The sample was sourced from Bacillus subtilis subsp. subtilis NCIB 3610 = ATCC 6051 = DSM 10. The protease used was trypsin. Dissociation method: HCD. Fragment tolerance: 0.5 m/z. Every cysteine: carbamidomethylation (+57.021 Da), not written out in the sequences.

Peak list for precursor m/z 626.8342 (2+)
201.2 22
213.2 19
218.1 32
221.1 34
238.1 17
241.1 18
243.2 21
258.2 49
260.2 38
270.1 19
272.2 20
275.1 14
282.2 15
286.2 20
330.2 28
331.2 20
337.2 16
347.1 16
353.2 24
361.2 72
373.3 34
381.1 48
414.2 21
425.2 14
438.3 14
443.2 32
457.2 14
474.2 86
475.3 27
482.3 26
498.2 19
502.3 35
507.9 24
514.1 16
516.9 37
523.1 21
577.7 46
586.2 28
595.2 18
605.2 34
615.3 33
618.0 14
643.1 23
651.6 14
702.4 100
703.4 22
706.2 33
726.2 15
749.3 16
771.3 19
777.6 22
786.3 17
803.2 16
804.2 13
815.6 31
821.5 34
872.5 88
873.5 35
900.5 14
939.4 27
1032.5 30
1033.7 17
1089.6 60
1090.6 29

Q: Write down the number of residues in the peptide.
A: Residue count: 11.

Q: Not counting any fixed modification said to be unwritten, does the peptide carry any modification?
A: The answer is no.

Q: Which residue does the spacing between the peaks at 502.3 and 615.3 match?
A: With a residue mass of 113.1, leucine or isoleucine (L/I) matches the gap of 113.0.

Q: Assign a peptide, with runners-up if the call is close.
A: YGCGLSIELLK
Confidence: high, 99%

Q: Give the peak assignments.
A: 702.4 y6, 872.5 y8, 1089.6 y10, 381.1 b3, 260.2 y2, 516.9 y9^2, 502.3 y4, 873.5 y8 isotope, 373.3 y3, 221.1 b2, 615.3 y5, 815.6 y7, 1032.5 y9, 1090.6 y10 isotope, 353.2 a3, 703.4 y6 isotope, 438.3 b4, 618.0 prec-18^2